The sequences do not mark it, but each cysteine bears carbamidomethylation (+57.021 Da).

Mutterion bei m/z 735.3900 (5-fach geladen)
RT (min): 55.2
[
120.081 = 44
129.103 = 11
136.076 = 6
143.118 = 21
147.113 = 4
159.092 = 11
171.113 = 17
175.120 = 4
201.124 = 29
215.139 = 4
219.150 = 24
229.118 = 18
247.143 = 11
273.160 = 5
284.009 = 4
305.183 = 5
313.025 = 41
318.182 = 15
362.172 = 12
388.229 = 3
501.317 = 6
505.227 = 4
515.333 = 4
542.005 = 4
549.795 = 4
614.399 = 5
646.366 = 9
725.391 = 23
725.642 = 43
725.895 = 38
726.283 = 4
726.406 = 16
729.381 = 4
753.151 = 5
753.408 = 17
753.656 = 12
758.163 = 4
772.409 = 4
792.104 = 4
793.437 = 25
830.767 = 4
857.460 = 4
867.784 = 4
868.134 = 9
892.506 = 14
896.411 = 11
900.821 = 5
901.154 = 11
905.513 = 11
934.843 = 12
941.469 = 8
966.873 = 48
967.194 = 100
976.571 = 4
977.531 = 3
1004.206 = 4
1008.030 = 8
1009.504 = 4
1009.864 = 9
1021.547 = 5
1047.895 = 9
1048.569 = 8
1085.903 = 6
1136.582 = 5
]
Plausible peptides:
- AVFVDLEPTVIDEVRTGTYRQ(+0.98)LFHPEQLITGK: 40%
- AVFVDLEPTVIDEVRTGTYRQLFHPEQ(+0.98)LITGK: 35%
- AVFVDLEPTVIDEVRTGTYRQLFHPEQLITGK with an M+1 precursor: 15%
Precursor neutral mass: 3671.914 Da
Fragment matches (best match):
967.194,y25 3+
120.081,imm. F
201.124,y4-NH3 2+
143.118,a2
171.113,b2
318.182,b3
362.172,internal FVD
934.843,y24 3+
901.154,y23 3+
129.103,y1-H2O
1047.895,y27 3+
868.134,y22 3+
136.076,imm. Y
1085.903,b28 3+
305.183,y3
857.460,y14-NH3 2+
792.104,y20 3+
147.113,y1

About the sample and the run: Sample source (organism): Homo sapiens. The digestion used trypsin. Fragmentation was done with HCD.